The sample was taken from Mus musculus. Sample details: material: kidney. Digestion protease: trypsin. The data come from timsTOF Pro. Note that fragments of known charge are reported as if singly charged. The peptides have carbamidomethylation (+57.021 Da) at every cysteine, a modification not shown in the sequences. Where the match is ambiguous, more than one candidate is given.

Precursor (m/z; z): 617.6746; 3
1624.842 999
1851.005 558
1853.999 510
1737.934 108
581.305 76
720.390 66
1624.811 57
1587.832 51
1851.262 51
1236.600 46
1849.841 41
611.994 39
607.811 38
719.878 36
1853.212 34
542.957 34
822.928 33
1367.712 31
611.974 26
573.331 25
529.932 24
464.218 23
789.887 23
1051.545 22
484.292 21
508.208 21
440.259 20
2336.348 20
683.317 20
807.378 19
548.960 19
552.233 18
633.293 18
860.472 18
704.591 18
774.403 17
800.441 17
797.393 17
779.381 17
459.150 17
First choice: IIWAK(hib)HSEVQQANLK
Chance of being right: 0.25
Other contenders: -
Annotation: 484.292: b4, 573.331: y5, 611.994: p-NH3+++, 719.878: y12++, 800.441: y7, 860.472: y14-H2O++, 1051.545: b8, 1367.712: y11, 1624.842: y13, 1737.934: y14, 1851.005: p